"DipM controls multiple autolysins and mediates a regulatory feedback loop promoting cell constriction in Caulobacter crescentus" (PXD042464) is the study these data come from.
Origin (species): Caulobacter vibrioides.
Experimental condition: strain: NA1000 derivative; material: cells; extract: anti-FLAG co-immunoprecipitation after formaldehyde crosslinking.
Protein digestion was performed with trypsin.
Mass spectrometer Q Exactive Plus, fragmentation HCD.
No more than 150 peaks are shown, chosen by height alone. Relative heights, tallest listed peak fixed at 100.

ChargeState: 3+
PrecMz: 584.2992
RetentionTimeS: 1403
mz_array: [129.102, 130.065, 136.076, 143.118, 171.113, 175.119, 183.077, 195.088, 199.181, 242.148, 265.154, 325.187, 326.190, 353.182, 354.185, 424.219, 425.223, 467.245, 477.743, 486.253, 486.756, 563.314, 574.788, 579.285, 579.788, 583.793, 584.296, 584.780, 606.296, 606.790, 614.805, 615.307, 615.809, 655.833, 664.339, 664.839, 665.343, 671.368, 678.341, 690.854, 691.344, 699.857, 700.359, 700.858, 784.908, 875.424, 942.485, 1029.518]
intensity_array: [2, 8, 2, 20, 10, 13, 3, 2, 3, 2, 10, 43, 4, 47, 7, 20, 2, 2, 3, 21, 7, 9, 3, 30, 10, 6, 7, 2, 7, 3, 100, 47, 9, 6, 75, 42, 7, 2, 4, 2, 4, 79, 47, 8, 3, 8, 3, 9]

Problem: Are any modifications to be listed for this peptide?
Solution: Yes, this peptide has cyclisation to pyroglutamate on the N-terminus.

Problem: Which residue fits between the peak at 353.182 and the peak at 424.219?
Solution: Here the gap is 71.037, a match for alanine (A) with its residue mass of 71.037.

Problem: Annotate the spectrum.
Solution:
614.805 → y11++
699.857 → y13++
664.339 → y12++
615.307 → y11++ isotope
353.182 → b4
700.359 → y13++ isotope
325.187 → a4
664.839 → y12++ isotope
579.285 → y10++
486.253 → y8++
424.219 → b5
143.118 → internal GL-CO
175.119 → y1
579.788 → y10++ isotope
171.113 → internal GL
563.314 → y5
615.809 → y11++ 2nd isotope
700.858 → y13++ 2nd isotope
665.343 → y12++ 2nd isotope
606.296 → y11-NH3++
584.296 → prec+++
354.185 → b4 isotope
486.756 → y8++ isotope
678.341 → y6
326.190 → a4 isotope
691.344 → y13-NH3++
183.077 → b2
784.908 → y15++
477.743 → y8-NH3++
425.223 → b5 isotope
690.854 → y13-H2O++
242.148 → internal AGL

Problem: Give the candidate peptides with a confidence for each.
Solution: [Gln->pyro-Glu]-QAGLAVAGEHRDSTLSR
Estimated confidence: 0.99

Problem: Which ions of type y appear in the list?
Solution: y1, y5, y6, y8, y10, y11, y12, y13 and y15.

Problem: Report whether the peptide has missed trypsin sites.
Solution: 1 missed: after R11.

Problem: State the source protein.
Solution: TonB accessory protein exbB (exbB, A0A0H3CAE9), residues 168 to 184.